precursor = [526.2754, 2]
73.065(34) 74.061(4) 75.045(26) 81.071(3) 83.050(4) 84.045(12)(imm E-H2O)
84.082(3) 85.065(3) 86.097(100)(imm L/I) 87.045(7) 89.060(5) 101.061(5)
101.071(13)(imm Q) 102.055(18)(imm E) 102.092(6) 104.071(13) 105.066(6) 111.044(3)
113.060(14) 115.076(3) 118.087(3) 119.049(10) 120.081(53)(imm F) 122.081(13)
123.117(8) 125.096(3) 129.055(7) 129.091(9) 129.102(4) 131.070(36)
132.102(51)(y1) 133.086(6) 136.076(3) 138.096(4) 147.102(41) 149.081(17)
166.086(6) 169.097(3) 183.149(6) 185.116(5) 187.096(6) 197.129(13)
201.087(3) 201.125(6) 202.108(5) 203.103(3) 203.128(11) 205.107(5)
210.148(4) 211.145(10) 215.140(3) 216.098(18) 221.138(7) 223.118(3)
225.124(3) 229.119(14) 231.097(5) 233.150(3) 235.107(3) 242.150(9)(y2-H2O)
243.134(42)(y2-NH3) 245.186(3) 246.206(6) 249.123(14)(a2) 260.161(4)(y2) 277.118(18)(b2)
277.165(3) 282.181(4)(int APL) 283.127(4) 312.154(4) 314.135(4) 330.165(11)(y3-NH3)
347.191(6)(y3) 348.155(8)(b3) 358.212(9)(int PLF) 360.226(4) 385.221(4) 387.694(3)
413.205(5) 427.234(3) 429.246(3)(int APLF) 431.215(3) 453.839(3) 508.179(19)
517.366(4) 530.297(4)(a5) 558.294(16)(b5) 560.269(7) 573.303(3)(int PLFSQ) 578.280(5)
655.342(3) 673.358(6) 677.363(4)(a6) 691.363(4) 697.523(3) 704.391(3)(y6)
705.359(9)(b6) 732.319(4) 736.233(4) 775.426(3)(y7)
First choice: FEAPLFSQL - 99%
Chemical formula: C51H74N10O14
Theoretical neutral mass: 1050.5386 Da
Explained intensity: 43%
From protein: HEAT repeat-containing protein 1 (HEATR1, Q9H583)
Protein's organism: Homo sapiens
Observed mass: 1050.536 Da

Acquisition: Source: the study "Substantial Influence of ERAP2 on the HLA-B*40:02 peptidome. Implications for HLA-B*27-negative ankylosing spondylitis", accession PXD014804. Origin (species): Homo sapiens. Sample details: strain: HMy2.C1R transfected with HLA-B*40:02; material: B lymphoblastoid cells; extract: HLA class I-bound peptides (W6/32 immunoaffinity, acid elution). There was no protease digestion in this experiment. The spectra come from Q Exactive, and fragmentation was by HCD.